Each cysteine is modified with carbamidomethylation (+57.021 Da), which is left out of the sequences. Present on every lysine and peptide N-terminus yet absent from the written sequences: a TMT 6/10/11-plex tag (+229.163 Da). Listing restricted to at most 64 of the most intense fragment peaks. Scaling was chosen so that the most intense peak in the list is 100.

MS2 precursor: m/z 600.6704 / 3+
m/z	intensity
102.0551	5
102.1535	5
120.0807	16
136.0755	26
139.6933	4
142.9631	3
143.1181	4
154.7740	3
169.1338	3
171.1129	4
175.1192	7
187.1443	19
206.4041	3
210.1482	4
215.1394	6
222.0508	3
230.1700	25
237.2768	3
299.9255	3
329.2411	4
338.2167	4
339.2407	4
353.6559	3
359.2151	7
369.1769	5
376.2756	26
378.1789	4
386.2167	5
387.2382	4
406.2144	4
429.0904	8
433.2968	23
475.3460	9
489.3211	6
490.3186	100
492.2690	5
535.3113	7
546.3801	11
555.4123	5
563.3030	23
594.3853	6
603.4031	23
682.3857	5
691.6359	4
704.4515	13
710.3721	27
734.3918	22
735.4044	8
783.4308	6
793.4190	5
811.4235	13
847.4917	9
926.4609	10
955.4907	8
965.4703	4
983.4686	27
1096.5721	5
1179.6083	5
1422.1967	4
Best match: EGFFTN[+0.9840]GLTLGGK (confidence 0.98)
Elemental formula: C77[13C]8H132N16[15N]2O24 | Theoretical neutral mass: 1798.9871 Da | Intensity explained: 60% | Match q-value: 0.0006 | From protein: Profilin-2 (Pfn2, Q9EPC6) | Position in protein: 57-69 | Protein's organism: Rattus norvegicus | Precursor neutral mass: 1798.989 Da | Stretches of unproven order: G2-F3, N6-G7
Assigned peaks: imm(E) (102.06) | imm(F) (120.08) | internal-GL-CO (143.12) | internal-GL (171.11) | internal-LT-CO (187.14) | internal-LT (215.14) | tag ion (230.17) | b1 (359.22) | y1 (376.28) | y2 (433.30) | y3 (490.32) | a3 (535.31) | b3 (563.30) | y4 (603.40) | y5 (704.45) | b4 (710.37) | b5 (811.42) | b7 (983.47)

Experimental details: The sample material stems from Rattus norvegicus. The sample: strain: INS-1E; material: cell lysate; medium: Krebs-Ringer bicarbonate HEPES buffer; multiplexed conditions: high glucose 16.7 mM and low glucose 2.5 mM at 5, 30 and 60 min. Proteins were subjected to digestion with trypsin. Spectrometer: LTQ Orbitrap Elite.